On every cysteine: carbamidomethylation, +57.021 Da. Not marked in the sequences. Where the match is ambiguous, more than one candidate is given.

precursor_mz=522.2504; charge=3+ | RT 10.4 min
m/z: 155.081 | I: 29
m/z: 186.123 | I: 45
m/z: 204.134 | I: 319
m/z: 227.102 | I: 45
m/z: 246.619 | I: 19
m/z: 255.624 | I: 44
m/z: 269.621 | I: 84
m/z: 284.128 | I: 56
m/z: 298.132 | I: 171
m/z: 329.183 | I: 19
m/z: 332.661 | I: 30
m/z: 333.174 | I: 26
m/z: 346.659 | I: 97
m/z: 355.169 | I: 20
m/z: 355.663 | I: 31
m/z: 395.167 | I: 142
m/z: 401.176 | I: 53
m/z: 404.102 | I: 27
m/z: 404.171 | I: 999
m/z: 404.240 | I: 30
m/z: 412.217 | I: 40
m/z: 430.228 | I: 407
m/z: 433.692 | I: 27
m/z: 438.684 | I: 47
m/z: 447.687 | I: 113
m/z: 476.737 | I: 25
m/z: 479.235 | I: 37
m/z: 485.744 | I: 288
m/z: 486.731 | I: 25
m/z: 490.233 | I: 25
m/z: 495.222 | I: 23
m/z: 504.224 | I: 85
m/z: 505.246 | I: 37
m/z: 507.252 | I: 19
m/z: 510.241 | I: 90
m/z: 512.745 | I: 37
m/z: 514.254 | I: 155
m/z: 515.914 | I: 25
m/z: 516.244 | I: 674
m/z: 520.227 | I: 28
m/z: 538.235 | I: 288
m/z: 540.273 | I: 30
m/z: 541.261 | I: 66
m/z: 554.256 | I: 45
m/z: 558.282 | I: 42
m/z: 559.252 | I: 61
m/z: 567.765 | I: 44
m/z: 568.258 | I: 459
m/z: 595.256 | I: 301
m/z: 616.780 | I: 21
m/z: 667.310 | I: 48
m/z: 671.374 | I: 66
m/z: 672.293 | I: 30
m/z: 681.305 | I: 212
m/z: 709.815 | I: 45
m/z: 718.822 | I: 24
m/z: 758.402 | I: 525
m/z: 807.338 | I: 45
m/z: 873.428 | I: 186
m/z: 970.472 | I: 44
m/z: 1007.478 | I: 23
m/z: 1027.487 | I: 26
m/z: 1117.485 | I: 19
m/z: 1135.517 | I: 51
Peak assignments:
  204.134 y2
  333.174 y3
  430.228 y4
  558.282 y5
  671.374 y6
  758.402 y7
  873.428 y8
  970.472 y9
  485.744 y9^2+
  514.254 y10^2+
  479.235 y13^3+
  401.176 b3
  538.235 b4
  269.621 b4^2+
  595.256 b5
  298.132 b5^2+
  346.659 b6^2+
  807.338 b7
  404.171 b7^2+
  447.687 b8^2+
  504.224 b9^2+
  1135.517 b10
  568.258 b10^2+
  616.780 b11^2+
  681.305 b12^2+
  709.815 b13^2+
  186.123 y2-H2O
  412.217 y4-H2O
  540.273 y5-H2O
  541.261 y5-NH3
  476.737 y9-H2O^2+
  505.246 y10-H2O^2+
  520.227 b4-H2O
  395.167 b7-H2O^2+
  438.684 b8-H2O^2+
  495.222 b9-H2O^2+
  559.252 b10-H2O^2+
  510.241 a4
  516.244 precursor-H2O^3+
  155.081 internal GP
  227.102 internal PE
  329.183 internal SLQ
Sequences that fit:
* ERDHGPN[Deamidated]SLQPEGK	firm
Formula: C64H101N21O25
Calculated mass: 1563.7277 Da
Error: +1.0 ppm
Explained intensity: 91%
Backbone bonds with an ion: 12 of 13

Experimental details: The sample originates from Mus musculus. The sample: strain: C57BL/6N; extract: nuclear lysate immunoprecipitation. Peptides were generated by digestion with trypsin. Mass spectrometer Orbitrap Exploris 480, fragmentation HCD.